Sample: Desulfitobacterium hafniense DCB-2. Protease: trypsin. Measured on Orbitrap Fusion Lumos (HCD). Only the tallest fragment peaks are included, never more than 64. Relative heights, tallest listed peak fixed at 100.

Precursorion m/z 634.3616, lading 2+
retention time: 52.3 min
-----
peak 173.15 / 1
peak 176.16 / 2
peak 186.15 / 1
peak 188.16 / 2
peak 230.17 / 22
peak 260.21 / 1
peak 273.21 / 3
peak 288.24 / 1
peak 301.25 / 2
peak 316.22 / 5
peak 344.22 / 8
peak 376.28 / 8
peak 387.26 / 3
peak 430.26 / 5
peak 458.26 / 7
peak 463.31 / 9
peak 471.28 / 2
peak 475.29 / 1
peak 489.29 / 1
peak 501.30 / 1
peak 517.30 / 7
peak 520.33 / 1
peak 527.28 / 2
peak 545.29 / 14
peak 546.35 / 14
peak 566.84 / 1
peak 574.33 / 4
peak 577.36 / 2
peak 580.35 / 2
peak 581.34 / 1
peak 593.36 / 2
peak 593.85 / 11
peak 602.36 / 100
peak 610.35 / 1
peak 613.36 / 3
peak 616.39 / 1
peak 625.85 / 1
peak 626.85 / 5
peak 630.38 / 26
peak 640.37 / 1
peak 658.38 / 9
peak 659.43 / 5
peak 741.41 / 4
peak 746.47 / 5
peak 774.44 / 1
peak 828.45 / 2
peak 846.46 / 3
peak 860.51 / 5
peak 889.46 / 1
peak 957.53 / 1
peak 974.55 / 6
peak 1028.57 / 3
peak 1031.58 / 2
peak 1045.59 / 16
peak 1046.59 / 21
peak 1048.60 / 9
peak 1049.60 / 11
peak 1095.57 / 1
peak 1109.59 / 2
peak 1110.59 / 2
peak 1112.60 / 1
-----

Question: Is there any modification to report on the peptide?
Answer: Yes (a TMT 6/10/11-plex tag on the N-terminus, oxidation on M5 and a TMT 6/10/11-plex tag on K7).

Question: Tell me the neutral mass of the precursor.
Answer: 1266.709 Da, found by subtracting 1.00728 from the m/z and multiplying the difference by 2.

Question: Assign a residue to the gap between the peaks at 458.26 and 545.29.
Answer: The distance between the peaks is 87.03, which fits the residue mass of serine (S), 87.03.

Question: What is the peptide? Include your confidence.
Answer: (tmt)-NNSIM(ox)SK(tmt)
Conf.: 99%
Runners-up: -

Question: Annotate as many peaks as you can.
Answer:
230.17	cleaved tag
316.22	a1
344.22	b1
376.28	y1
430.26	a2
458.26	b2
463.31	y2
517.30	a3
527.28	b3-H2O
545.29	b3
546.35	y3-CH4SO
602.36	precursor-CH4SO 2+
610.35	y3
625.85	precursor-NH3 2+
630.38	a4
640.37	b4-H2O
658.38	b4
659.43	y4-CH4SO
741.41	b5-CH4SO
746.47	y5-CH4SO
828.45	b6-CH4SO
860.51	y6-CH4SO

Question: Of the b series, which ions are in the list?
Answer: b1, b2, b3 and b4.

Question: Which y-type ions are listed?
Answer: y1, y2 and y3.

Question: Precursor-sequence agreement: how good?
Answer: Error +6.2 ppm vs. calculated m/z 634.3577.